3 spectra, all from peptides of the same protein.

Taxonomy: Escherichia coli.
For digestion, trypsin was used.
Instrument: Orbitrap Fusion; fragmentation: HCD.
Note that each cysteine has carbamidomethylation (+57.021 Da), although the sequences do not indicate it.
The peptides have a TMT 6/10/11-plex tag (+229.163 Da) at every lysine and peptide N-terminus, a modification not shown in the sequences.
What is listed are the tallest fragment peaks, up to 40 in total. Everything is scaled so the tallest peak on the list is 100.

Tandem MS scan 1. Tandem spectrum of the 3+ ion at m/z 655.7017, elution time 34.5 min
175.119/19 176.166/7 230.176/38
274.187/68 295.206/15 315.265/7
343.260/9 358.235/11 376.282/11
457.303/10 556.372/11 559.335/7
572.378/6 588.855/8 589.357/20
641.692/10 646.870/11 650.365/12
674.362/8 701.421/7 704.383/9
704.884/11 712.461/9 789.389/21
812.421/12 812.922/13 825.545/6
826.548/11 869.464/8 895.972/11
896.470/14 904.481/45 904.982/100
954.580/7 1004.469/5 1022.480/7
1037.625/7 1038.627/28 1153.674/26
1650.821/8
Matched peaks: 175.119 [y1+], 295.206 [y3++], 315.265 [a1+], 343.260 [b1+], 559.335 [b3+], 572.378 [y3-NH3+], 588.855 [y8++], 674.362 [b4+], 701.421 [y4-NH3+], 789.389 [b5+]
Sequences that fit:
1. LTDDDMTIIEGKR, probability 99%

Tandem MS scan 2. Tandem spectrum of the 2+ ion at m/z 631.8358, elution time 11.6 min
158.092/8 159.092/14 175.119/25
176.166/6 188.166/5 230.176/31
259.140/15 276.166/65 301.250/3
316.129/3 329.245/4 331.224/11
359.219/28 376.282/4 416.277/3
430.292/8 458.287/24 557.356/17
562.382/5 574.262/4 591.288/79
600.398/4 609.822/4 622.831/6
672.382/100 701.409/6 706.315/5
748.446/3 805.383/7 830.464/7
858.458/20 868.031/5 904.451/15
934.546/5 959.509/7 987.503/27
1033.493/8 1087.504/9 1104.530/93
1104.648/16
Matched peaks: 158.092 [y1-NH3+], 159.092 [imm. W], 175.119 [y1+], 259.140 [y2-NH3+], 276.166 [y2+], 316.129 [int(WE)], 430.292 [a2+], 458.287 [b2+], 557.356 [b3+], 574.262 [y4-NH3+], 591.288 [y4+], 622.831 [p-H2O++], 672.382 [b4+], 706.315 [y5+], 805.383 [y6+], 830.464 [a5+], 858.458 [b5+], 904.451 [y7+], 959.509 [a6+], 987.503 [b6+]
Sequences that fit:
1. EVVDWETR, probability 99%

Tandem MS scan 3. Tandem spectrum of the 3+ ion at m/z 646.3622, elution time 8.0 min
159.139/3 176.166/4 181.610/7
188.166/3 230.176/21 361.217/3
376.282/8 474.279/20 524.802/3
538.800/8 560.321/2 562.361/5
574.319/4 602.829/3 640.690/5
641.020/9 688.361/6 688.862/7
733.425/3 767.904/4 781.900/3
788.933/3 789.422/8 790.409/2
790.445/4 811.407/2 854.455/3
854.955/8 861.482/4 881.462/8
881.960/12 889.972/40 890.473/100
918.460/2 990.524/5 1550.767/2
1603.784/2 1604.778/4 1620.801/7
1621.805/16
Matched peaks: 361.217 [b1+], 376.282 [y1+], 474.279 [b4++], 538.800 [b5++], 562.361 [y2+], 574.319 [b6++], 602.829 [b7++], 640.690 [p-NH3+++], 641.020 [p-NH3+++ isotope], 688.361 [b9++], 688.862 [b9++ isotope], 733.425 [y4+], 788.933 [y10++], 790.445 [y5+], 861.482 [y6+], 990.524 [y7+]
Sequences that fit:
1. MNKDEAGGNWK, probability 99%

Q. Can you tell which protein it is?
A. UPF0337 protein YjbJ (yjbJ, P68207).

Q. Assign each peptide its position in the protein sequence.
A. MNKDEAGGNWK (1-11), LTDDDMTIIEGKR (24-36), EVVDWETR (57-64).

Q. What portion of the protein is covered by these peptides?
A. Of 69 residues, they cover 32 (46%).